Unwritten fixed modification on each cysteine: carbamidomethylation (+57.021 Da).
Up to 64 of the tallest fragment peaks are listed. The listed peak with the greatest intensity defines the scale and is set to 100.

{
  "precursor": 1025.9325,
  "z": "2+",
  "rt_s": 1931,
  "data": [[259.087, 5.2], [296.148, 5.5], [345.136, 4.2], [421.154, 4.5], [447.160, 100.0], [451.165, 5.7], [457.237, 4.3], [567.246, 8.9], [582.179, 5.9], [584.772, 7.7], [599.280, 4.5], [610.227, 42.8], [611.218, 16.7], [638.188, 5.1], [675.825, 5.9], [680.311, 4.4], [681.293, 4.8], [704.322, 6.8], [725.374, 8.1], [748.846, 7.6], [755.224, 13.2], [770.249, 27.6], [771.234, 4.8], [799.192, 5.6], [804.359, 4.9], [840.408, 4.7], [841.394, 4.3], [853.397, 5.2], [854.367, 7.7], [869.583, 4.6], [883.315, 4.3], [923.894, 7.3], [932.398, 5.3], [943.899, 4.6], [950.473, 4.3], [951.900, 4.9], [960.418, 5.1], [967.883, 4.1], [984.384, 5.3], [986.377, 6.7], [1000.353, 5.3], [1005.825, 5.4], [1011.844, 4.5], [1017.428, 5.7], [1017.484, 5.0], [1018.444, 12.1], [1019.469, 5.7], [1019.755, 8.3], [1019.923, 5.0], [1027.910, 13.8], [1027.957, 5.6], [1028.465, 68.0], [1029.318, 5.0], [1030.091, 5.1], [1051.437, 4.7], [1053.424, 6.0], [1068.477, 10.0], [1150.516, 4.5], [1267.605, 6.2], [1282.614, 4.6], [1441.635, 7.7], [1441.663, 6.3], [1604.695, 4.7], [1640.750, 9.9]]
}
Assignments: 447.160 is y4, 610.227 is y5, 770.249 is y6, 725.374 is b6, 584.772 is b10^2+, 1441.663 is b12, 1017.428 is p-NH3^2+, 984.384 is y8, 1604.695 is b13, 1150.516 is b10-H2O, 421.154 is internal CYP
Top candidate: QNVHFVNNNTICYPCGN
Match confidence: 65%
Competing matches: none
Measured neutral mass: 2049.850 Da

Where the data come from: Sample details: organism: Macaca fascicularis; material: sperm. enzyme=trypsin. Instrument used: timsTOF Pro.